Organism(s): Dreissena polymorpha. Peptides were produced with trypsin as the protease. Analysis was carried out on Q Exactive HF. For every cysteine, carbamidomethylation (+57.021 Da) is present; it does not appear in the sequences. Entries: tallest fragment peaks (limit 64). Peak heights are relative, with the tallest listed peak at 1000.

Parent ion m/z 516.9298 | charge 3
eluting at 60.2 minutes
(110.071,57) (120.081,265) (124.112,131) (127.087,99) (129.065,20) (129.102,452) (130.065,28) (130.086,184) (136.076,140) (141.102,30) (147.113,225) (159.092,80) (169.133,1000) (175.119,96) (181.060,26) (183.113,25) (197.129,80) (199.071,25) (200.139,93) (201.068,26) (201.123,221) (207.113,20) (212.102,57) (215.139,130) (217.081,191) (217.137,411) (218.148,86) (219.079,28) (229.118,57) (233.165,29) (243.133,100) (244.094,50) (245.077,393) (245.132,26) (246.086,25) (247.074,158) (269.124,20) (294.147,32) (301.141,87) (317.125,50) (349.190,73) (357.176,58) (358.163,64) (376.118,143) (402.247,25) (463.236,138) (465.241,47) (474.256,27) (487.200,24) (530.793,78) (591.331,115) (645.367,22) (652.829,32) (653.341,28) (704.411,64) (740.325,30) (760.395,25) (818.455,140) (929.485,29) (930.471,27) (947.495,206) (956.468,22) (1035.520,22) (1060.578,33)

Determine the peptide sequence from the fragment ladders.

The precursor m/z of 516.9298 at charge 3+ translates to a neutral mass of 1547.768 Da.

y series read C-terminus first; origin at water plus a proton (19.018):
y1 147.113: +128.095 = K
y2 218.148: +71.035 = A
y3 349.190: +131.042 = M
y4 463.236: +114.046 = N
y5 591.331: +128.095 = K
y6 704.411: +113.080 = L/I
y7 818.455: +114.044 = N
y8 947.495: +129.040 = E
y9 1060.578: +113.083 = L/I
From the final y ion to the whole peptide (MH+): 488.20 = a stretch that the mass alone does not identify

Partial sequence: <488.20>LENLKNMAK. Mass does not tell L from I, so L stands for either.

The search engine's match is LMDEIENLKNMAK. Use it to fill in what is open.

Gap 488.20 -> LMDE (488.194)
Whole peptide: calculated 1547.769 Da, measured 1547.768.

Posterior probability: 99%
Ions assigned: 147.113 y1 | 218.148 y2 | 349.190 y3 | 463.236 y4 | 591.331 y5 | 704.411 y6 | 818.455 y7 | 947.495 y8 | 474.256 y8++ | 1060.578 y9 | 530.793 y9++ | 652.829 y11++ | 245.132 b2 | 129.102 y1-H2O | 130.086 y1-NH3 | 200.139 y2-H2O | 201.123 y2-NH3 | 929.485 y8-H2O | 930.471 y8-NH3 | 217.137 a2 | 317.125 int(NMA) | 357.176 int(IEN) | 358.163 int(DEI) | 376.118 int(MDE) | 487.200 int(DEIE)